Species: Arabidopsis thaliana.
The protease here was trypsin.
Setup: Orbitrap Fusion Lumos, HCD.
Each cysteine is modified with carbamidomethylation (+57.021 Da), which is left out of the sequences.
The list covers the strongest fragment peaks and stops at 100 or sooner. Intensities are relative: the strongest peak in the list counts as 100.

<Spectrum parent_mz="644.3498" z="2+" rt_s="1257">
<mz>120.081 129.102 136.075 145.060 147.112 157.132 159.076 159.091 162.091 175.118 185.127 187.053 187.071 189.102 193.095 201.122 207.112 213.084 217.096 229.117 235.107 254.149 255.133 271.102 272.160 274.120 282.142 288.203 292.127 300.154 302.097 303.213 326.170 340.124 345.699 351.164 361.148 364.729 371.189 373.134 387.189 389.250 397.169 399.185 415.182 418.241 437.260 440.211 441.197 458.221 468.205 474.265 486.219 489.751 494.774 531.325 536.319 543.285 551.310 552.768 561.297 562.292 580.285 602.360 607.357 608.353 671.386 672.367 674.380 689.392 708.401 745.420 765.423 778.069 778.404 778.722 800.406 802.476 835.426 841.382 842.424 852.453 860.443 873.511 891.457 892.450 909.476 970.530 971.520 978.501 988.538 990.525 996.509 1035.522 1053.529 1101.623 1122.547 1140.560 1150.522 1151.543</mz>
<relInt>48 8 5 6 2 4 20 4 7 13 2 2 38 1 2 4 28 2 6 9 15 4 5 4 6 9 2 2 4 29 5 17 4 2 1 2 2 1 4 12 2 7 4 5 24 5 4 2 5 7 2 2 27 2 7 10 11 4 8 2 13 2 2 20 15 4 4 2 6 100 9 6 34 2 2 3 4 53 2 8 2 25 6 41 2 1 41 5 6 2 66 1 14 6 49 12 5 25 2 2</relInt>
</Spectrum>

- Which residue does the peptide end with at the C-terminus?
  Lysine, i.e. K.

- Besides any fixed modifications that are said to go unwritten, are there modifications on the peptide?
  No, nothing to report.

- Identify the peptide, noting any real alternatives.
  DALDAISALDRK
Confidence: 99%

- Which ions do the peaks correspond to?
    129.102 y1-18
  147.112 y1
  157.132 int. AL-28
  159.076 a2
  185.127 int. AL
  187.071 b2
  201.122 int. IS
  229.117 int. LD
  272.160 a3
  282.142 b3-18
  300.154 b3
  303.213 y2
  371.189 int. ALDA
  387.189 a4
  397.169 b4-18
  415.182 b4
  418.241 y3
  437.260 y8^2
  458.221 a5
  468.205 b5-18
  486.219 b5
  494.774 y9^2
  531.325 y4
  551.310 y10^2
  562.292 b11-18^2
  602.360 y5
  671.386 y6-18
  672.367 y6-17
  689.392 y6
  802.476 y7
  873.511 y8
  970.530 y9-18
  971.520 y9-17
  988.538 y9
  1101.623 y10